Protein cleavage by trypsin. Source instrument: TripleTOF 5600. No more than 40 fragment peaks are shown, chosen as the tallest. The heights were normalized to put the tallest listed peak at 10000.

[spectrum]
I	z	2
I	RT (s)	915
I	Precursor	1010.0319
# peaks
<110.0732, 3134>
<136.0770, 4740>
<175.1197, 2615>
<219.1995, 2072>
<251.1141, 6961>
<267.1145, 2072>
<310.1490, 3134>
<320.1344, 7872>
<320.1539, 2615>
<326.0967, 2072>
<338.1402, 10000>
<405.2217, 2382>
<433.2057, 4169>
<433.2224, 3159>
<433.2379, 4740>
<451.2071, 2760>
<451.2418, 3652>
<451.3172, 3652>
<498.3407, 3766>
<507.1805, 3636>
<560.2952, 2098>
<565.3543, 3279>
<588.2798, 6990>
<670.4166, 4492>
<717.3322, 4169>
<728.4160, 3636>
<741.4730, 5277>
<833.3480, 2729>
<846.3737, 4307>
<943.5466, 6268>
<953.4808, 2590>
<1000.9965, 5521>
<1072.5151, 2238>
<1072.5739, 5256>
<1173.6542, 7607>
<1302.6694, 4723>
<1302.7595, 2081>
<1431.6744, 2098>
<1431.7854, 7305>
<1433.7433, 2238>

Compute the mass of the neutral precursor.
2018.049 Da, obtained as 2 × (m/z − 1.00728).

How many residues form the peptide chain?
Length: 18 residues.

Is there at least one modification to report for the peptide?
Yes, it carries acetylation on the N-terminus.

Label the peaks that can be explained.
m/z 338.1402: b3
m/z 320.1344: b3-H2O
m/z 1173.6542: y11
m/z 588.2798: b5
m/z 251.1141: b2
m/z 943.5466: y9
m/z 1000.9965: precursor-H2O²⁺
m/z 741.4730: y7
m/z 1302.6694: y12
m/z 670.4166: y6
m/z 846.3737: b7
m/z 717.3322: b6
m/z 498.3407: y4
m/z 433.2224: b4-H2O
m/z 110.0732: imm(H)
m/z 310.1490: a3
m/z 175.1197: y1
m/z 953.4808: y17²⁺
m/z 560.2952: a5

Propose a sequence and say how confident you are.
[+42.0106]-AHSIHEETETTAATPLLR, probability 99%

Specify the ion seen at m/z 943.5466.
The annotation at m/z 943.5466 is y9, which stands for the last 9 residues (TTAATPLLR), charge 1+.

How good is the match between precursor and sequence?
The error is +21.0 ppm relative to the theoretical m/z of 1010.0107.

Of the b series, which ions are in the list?
b2, b3, b5, b6 and b7.

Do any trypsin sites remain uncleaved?
There are none.